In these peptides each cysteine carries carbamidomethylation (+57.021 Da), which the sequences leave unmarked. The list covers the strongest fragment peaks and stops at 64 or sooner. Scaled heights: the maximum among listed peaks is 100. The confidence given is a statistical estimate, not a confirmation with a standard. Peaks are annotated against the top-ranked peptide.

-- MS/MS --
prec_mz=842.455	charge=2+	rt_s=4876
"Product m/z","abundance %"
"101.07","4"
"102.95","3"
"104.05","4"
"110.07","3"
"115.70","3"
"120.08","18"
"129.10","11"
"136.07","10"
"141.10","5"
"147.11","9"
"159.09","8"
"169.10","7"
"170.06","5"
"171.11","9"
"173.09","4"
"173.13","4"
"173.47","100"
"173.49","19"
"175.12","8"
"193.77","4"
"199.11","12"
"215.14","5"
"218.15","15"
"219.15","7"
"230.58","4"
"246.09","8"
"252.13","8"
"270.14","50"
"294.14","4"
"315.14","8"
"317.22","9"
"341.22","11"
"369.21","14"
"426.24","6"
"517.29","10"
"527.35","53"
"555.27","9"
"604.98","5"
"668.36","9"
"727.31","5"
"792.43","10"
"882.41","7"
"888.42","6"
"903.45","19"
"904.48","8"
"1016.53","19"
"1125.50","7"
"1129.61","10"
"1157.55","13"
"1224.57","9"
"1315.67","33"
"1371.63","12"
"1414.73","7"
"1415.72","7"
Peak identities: {"y1": 147.11, "y2": 218.15, "y3": 317.22, "y5": 527.35, "y8": 903.45, "y9": 1016.53, "y10": 1129.61, "y12": 1315.67, "b4": 369.21, "b5": 426.24, "b6": 555.27, "b7": 668.36, "b11": 1157.55, "y1-18": 129.10, "a4": 341.22}
Interpretation: AP(ox)AIGELLCTDPLVAK
Posterior probability: 0.40
Also possible: something else [0.60]
Neutral mass: 1682.895 Da

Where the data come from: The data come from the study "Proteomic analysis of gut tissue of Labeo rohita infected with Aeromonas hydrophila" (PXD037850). The biological material was derived from Labeo rohita. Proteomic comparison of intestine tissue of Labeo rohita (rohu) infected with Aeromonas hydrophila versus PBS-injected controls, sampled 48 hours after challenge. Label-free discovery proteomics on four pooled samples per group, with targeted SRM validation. Recorded for this sample: material: intestine tissue; treatment: vehicle (PBS injection); time: 48 hours post infection. Digestion: trypsin. Run on Orbitrap Fusion, fragmented with HCD.